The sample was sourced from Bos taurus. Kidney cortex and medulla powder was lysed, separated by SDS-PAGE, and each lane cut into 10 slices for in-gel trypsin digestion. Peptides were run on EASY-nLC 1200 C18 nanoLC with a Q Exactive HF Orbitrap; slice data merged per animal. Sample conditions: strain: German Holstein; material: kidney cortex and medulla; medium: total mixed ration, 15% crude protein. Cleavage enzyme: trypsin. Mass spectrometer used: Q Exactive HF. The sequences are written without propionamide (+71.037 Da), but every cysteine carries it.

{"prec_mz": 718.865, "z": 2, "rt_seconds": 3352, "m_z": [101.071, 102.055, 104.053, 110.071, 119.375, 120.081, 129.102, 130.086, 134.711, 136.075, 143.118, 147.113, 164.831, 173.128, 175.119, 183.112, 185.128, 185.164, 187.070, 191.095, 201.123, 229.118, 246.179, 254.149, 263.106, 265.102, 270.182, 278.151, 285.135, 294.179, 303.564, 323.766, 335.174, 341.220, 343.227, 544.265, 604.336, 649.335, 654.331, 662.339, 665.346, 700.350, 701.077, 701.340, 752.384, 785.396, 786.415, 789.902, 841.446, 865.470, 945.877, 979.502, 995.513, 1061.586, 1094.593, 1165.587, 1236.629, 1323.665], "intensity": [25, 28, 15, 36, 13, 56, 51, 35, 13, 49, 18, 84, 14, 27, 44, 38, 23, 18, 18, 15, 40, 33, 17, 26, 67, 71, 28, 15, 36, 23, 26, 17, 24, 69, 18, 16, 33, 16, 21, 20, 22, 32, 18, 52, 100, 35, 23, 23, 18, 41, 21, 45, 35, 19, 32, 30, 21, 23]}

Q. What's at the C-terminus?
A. K = lysine.

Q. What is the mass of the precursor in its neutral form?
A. 1435.715 Da, where the mass equals 2 times (m/z − 1.00728).

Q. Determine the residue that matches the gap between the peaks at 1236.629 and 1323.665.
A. The distance between the peaks is 87.036, which fits the residue mass of serine (S), 87.032.

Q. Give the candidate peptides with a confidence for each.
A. LSAGENISLEEFK
Reliability: 99%

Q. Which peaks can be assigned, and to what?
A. [(752.38, "y6"), (147.11, "y1"), (120.08, "Imm-F"), (129.10, "y1-H2O"), (979.50, "y8"), (865.47, "y7"), (201.12, "b2"), (183.11, "b2-H2O"), (130.09, "y1-NH3"), (1165.59, "y10"), (102.06, "Imm-E"), (173.13, "a2"), (254.15, "b3-H2O"), (1323.67, "y12"), (294.18, "y2"), (665.35, "y5"), (1236.63, "y11")]

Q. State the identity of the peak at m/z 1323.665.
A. The ion at m/z 1323.665 is y12, corresponding to the last 12 residues (SAGENISLEEFK), charge 1+.

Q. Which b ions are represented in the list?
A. b2.

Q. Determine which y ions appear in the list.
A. y1, y2, y5, y6, y7, y8, y10, y11 and y12.

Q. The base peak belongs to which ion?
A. At m/z 752.384: y6, corresponding to the last 6 residues (SLEEFK), charge 1+.